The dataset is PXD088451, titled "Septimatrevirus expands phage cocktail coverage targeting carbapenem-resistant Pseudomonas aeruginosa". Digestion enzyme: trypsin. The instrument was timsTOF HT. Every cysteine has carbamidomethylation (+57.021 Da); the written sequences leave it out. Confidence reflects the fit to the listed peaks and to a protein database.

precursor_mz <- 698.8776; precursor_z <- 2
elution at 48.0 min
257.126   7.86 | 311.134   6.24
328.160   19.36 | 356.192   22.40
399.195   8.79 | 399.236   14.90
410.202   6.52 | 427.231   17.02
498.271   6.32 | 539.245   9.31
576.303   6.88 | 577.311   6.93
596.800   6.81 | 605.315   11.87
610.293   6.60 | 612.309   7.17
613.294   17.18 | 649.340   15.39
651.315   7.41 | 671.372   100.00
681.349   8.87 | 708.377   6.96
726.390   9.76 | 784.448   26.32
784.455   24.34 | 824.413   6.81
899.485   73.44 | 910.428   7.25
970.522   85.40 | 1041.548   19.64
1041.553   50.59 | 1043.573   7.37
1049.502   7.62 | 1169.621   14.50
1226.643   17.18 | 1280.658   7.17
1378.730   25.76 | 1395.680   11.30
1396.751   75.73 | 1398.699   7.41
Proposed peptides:
- VAGQAADLPDAAVAK (99%)
PTMs: none | Elemental formula: C60H101N17O21 | Intensity explained: 77% | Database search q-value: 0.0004 | From protein: Uncharacterized protein (A0A6M4B9K2) | Residues: 178-192 | Neutral mass: 1395.741 Da | Order not shown by the fragments: P9-K15
Assigned peaks: 671.372 y7; 970.522 y10; 1396.751 precursor; 899.485 y9; 1041.553 y11; 784.455 y8; 356.192 b4; 328.160 int(AGQA); 613.294 b7; 1226.643 y13; 427.231 b5; 649.340 y14++; 399.236 a5; 1169.621 y12; 605.315 y13-NH3++; 726.390 b8; 257.126 int(AGQ); 1280.658 y14-NH3; 708.377 b8-H2O; 576.303 y12-H2O++; 410.202 b5-NH3; 498.271 b6